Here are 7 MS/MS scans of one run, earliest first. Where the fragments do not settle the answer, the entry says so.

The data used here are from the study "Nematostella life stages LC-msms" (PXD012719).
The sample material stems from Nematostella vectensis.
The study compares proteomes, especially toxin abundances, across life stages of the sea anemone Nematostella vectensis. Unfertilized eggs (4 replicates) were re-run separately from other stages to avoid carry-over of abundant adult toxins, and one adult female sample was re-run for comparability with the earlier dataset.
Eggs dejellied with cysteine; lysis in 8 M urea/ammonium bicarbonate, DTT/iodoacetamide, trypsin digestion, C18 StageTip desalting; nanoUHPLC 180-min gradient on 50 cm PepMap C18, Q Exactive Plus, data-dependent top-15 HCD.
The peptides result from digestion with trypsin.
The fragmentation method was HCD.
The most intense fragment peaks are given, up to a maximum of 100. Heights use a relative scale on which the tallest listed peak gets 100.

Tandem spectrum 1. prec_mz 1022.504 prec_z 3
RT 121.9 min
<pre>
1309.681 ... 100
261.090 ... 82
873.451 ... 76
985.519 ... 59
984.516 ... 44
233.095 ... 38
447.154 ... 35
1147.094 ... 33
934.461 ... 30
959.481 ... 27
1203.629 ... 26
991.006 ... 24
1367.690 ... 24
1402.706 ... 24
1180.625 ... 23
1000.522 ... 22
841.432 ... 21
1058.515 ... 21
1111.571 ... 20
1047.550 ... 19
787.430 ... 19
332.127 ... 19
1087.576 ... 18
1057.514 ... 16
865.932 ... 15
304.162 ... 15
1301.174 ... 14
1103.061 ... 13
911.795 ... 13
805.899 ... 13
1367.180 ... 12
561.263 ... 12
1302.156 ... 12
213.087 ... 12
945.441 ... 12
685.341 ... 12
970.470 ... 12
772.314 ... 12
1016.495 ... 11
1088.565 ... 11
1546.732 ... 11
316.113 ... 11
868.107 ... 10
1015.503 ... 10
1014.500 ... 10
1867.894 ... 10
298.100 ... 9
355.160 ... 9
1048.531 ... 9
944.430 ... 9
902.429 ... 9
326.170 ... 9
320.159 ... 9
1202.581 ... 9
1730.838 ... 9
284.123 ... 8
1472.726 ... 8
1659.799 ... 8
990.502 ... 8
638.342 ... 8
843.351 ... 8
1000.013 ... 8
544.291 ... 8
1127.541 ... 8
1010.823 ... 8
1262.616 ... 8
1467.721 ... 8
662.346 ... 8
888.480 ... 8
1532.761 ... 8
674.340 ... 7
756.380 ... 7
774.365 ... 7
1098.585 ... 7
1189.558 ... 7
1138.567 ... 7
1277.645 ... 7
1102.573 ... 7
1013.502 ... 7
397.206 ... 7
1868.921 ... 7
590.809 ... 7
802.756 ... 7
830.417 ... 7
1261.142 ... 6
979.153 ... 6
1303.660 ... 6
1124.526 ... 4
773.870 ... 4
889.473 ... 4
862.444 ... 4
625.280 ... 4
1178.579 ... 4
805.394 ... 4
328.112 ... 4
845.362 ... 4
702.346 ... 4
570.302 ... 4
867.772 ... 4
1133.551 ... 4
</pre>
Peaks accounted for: y23 2+ 1309.681, b2 261.090, a2 233.095, b4 447.154, y20 2+ 1147.094, y16 2+ 934.461, y8 959.481, y21 2+ 1203.629, y17 2+ 991.006, y24 2+ isotope 1367.690, y25 2+ 1402.706, y19 2+ 1111.571, y18 2+ 1047.550, y6 787.430, b3 332.127, y9 1087.576, y15 2+ 865.932, y2 304.162, y23-NH3 2+ 1301.174, y19-NH3 2+ 1103.061, y24 3+ 911.795, y24 2+ 1367.180, y4 561.263, int. DP 213.087, b7 772.314, precursor-NH3 3+ 1016.495, y13 1546.732, int. EAD 316.113, y16 1867.894, int. PDL 326.170, y10 1202.581, y15 1730.838, int. ADP 284.123, y14 1659.799, b8 843.351, y9 2+ 544.291, y5 674.340, y13 2+ isotope 774.365, y20-NH3 2+ 1138.567, y19-H2O 2+ 1102.573, int. PDLA 397.206, y14 2+ 830.417, y22 2+ 1261.142, y11 1303.660, y13 2+ 773.870, int. DPD 328.112
Best match: MEADPDLAQILHALNETDKGDLIQEER via the M+1 peak 99%
Share of listed intensity explained: 57%; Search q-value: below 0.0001; Protein match: U5 small nuclear ribonucleoprotein 200 kDa helicase (NEMVEDRAFT_v1g158557, A7RH22); Position in protein: 346-372; Precursor neutral mass: 3064.490 Da (M+1 peak)

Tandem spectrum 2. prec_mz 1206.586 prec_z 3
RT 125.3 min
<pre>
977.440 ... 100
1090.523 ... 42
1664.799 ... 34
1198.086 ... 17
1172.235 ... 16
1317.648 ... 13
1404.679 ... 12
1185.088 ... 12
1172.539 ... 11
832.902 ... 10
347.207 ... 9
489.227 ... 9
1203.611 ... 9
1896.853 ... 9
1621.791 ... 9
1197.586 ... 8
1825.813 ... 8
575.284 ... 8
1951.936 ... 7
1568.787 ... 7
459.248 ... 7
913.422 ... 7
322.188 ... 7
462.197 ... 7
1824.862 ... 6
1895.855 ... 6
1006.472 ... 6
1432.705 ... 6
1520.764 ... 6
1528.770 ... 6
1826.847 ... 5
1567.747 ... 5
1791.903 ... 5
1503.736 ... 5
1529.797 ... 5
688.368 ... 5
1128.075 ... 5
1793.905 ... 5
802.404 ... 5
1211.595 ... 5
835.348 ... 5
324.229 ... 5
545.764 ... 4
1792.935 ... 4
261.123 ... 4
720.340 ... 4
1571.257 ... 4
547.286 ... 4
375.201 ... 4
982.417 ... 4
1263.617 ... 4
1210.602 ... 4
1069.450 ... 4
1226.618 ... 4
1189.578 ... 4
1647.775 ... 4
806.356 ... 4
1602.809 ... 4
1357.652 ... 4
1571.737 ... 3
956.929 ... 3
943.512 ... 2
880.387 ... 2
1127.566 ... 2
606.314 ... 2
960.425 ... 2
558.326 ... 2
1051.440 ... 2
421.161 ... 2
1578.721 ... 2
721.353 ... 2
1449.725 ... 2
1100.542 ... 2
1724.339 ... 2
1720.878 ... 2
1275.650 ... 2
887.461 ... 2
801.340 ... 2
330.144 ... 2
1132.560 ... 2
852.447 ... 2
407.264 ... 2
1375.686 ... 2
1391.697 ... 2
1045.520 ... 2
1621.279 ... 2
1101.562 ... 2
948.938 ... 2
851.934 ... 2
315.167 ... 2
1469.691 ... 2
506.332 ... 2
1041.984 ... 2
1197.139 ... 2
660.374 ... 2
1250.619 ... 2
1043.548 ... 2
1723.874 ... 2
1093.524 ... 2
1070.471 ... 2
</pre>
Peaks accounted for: y7 977.440, y8 1090.523, y13 1664.799, y10 1317.648, y11 1404.679, y13 2+ 832.902, a4 347.207, y7 2+ 489.227, y9 1203.611, y15 isotope 1896.853, b15 1621.791, int. PYSNI 575.284, b18 1951.936, y3 459.248, y2 322.188, int. PYSN 462.197, y15 1895.855, b14 1520.764, y12 1567.747, b17 1791.903, b14-NH3 1503.736, int. PYSNIL 688.368, b15-H2O 2+ 802.404, b8 835.348, int. PII 324.229, y8 2+ 545.764, int. PY 261.123, b4 375.201, b9 982.417, b23 2+ 1263.617, b10 1069.450, b29 2+ 1647.775, y6 880.387, y4 606.314, y7-NH3 960.425, b10-H2O 1051.440, b16 1720.878, b17-H2O 2+ 887.461, y27 2+ 1621.279, b16-H2O 2+ 851.934, int. SNI 315.167
Best match: AVGFTDEDFSKPIITVAC(+57.02)PYSNILPC(+57.02)NFHFR via the M+2 peak 99%
Share of listed intensity explained: 62%; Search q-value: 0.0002; Protein match: dihydroxy-acid dehydratase (NEMVEDRAFT_v1g239399, A7RMM9); Position in protein: 16-46; Precursor neutral mass: 3616.736 Da (M+2 peak)

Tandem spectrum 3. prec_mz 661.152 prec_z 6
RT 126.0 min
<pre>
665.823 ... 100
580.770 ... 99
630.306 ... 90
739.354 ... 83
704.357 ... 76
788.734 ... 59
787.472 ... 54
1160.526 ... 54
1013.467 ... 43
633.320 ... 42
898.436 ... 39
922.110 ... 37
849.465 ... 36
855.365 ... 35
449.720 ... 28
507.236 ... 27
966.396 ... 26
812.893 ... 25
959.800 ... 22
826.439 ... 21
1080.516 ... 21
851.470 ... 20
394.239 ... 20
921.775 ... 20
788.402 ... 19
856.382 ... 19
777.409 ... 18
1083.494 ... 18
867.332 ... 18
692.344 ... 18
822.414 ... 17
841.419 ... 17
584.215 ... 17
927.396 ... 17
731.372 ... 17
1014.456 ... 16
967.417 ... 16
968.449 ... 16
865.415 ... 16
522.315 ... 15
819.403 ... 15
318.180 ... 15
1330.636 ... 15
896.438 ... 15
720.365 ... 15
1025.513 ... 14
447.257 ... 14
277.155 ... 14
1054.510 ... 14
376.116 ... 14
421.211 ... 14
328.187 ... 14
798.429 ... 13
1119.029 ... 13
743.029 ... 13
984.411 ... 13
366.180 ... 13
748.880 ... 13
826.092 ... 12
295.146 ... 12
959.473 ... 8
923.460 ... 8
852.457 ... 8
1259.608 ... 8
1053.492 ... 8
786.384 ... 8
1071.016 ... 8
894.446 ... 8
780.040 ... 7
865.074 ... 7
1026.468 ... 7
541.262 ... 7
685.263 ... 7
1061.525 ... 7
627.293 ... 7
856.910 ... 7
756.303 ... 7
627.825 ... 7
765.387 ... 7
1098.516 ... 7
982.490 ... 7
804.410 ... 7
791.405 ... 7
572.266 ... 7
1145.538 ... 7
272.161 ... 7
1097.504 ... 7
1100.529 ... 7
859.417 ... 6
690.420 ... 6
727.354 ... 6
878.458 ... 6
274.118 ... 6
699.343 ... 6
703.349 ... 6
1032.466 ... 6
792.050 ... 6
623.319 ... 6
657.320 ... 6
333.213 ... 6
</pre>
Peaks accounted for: y13 2+ 665.823, y11 2+ 580.770, y12 2+ 630.306, y14 2+ 739.354, y7 704.357, y11 1160.526, y10 1013.467, y6 633.320, y9 898.436, y25 3+ isotope 922.110, y9 2+ 449.720, y10 2+ 507.236, b9-H2O 966.396, y15 2+ 812.893, y26 3+ isotope 959.800, y25 3+ 921.775, y8 841.419, y23 3+ isotope 865.415, int. FAV 318.180, y13 1330.636, y4 447.257, int. MED 376.116, y8 2+ 421.211, y20-NH3 2+ 1119.029, b9 984.411, int. DHL 366.180, int. FF 295.146, y26 3+ 959.473, y12 1259.608, y19 2+ 1071.016, y23 3+ 865.074, b12 2+ 627.293, int. TAV 272.161, b14 2+ 727.354, int. WS 274.118, y3 333.213
Best match: VEMEDAHTAVIGLSDHLKDWSFFAVFDGHAGENVSK via the M+3 peak 99%
Share of listed intensity explained: 54%; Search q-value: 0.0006; Protein match: PPM-type phosphatase domain-containing protein (NEMVEDRAFT_v1g213347, A7SJS2); Position in protein: 34-69; Precursor neutral mass: 3960.868 Da (M+3 peak)

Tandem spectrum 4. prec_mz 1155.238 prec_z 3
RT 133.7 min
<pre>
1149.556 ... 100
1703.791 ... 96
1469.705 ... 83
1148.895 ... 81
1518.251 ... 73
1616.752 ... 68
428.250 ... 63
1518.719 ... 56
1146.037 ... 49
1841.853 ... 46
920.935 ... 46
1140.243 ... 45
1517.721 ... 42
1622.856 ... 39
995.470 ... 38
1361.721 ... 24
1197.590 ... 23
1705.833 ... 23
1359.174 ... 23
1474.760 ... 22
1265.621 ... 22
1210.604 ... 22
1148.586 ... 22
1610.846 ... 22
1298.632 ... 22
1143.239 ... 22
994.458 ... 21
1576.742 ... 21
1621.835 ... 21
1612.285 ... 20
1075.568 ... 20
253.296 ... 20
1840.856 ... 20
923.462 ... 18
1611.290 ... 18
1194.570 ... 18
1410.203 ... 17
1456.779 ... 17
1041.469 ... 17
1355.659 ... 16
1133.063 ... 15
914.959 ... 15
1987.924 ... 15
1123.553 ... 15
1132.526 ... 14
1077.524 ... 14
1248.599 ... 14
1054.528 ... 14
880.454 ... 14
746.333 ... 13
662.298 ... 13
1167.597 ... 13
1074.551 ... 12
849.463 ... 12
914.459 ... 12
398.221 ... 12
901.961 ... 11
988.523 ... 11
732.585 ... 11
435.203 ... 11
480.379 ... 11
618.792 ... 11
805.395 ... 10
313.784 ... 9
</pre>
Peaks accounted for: y17 1703.791, y15 1469.705, precursor-NH3 3+ 1148.895, y16 1616.752, b4 428.250, y18 isotope 1841.853, y18 2+ 920.935, y29 2+ 1517.721, y11 1197.590, b14 1474.760, y12 1298.632, y19 2+ 994.458, b15 1621.835, y18 1840.856, b17 2+ 923.462, b14-H2O 1456.779, y13 1355.659, b22 2+ 1133.063, b17-NH3 2+ 914.959, y19 1987.924, y10-NH3 1123.553, b12 1248.599, y7 849.463, b17-H2O 2+ 914.459, y3 435.203
Best match: KLADGC(+57.02)TGLQGFLIFHSFGGGTGSGFTSLLMER via the M+2 peak 90%
Share of listed intensity explained: 47%; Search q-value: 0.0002; Precursor neutral mass: 3462.692 Da (M+2 peak)

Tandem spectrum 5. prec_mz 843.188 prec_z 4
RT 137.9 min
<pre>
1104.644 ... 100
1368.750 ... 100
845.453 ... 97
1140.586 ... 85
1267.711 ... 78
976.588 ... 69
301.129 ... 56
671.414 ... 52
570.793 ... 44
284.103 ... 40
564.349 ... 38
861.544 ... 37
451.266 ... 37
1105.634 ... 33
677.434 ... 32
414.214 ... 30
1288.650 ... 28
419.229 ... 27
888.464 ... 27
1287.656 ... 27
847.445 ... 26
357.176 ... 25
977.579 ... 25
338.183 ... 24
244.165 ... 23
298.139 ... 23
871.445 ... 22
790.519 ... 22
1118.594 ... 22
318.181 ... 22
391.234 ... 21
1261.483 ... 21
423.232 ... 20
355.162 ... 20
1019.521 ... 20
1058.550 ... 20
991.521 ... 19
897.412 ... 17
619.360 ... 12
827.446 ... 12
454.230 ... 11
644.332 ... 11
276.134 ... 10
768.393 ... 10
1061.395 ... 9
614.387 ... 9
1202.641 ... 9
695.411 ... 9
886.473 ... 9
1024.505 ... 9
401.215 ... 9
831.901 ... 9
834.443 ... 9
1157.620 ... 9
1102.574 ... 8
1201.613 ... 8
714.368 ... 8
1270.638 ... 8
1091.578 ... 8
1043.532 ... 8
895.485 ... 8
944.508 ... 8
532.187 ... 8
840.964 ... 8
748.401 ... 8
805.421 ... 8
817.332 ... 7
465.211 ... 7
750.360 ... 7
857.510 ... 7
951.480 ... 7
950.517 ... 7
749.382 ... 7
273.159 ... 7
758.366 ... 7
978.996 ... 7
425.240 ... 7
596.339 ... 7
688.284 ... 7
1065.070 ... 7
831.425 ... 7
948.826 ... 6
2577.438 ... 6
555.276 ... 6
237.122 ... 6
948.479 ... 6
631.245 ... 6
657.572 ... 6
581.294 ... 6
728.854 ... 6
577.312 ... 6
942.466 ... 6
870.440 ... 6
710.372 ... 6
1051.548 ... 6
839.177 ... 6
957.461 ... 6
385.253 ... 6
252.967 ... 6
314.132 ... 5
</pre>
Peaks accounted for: y9 1140.586, b2 301.129, y9 2+ 570.793, b2-NH3 284.103, b3 414.214, y10 isotope 1288.650, y10 1287.656, int. QEV 357.176, y2 244.165, y3 391.234, int. PQE 355.162, y16 2+ 991.521, y6 827.446, int. PQEV 454.230, y10 2+ 644.332, y5 714.368, y10-NH3 1270.638, y8 1043.532, int. PTDLHW 750.360, b13-H2O 2+ 749.382, y4 577.312, y7 942.466, int. PTD 314.132
Best match: WNLLSDETTEVVKLPQEVFPTDLHWFPK via the M+1 peak 90%
Share of listed intensity explained: 27%; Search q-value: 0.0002; Protein match: Intraflagellar transport protein 80 homolog (NEMVEDRAFT_v1g167102, A7S6M0); Position in protein: 40-67; Precursor neutral mass: 3368.723 Da (M+1 peak)

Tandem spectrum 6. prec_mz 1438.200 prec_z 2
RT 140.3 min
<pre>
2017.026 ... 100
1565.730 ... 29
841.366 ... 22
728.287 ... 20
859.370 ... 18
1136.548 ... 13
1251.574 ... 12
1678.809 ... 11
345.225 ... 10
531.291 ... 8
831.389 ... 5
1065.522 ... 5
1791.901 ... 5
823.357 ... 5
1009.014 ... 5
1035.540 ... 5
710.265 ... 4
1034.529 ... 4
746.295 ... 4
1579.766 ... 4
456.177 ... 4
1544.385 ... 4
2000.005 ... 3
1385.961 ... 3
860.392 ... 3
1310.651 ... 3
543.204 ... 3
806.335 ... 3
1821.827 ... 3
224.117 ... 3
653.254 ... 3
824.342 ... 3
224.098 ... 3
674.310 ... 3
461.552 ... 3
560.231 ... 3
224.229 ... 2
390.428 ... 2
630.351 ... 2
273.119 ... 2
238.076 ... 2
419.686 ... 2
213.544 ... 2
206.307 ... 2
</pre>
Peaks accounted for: y18 2017.026, y14 1565.730, b9-H2O 841.366, b8-H2O 728.287, b9 859.370, y10 1136.548, y11 1251.574, y15 1678.809, y3 345.225, y5 531.291, y15-NH3 2+ 831.389, y9 1065.522, y16 1791.901, y18 2+ 1009.014, b8 746.295, b5-H2O 456.177, y18-NH3 2000.005, b13 1310.651, b6-H2O 543.204, y6 630.351, int. SQG 273.119
Best match: EGTDASQGIPQLISNIDAC(+57.02)QFVADAVR 40%
Precursor neutral mass: 2874.385 Da

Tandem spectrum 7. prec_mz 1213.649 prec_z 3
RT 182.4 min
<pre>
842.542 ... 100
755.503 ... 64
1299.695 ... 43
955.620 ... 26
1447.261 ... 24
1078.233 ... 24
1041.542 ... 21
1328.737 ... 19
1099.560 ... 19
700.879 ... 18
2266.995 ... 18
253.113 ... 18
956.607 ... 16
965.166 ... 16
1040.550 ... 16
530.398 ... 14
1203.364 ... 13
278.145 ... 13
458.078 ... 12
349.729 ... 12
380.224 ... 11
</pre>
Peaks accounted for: b11 1299.695, b12 2+ 700.879, y9 1040.550
Best match: RGYLHIFVTPDTPNSVVRDFVALLQQHAHGLH via the M+1 peak 55%
Precursor neutral mass: 3637.925 Da (M+1 peak)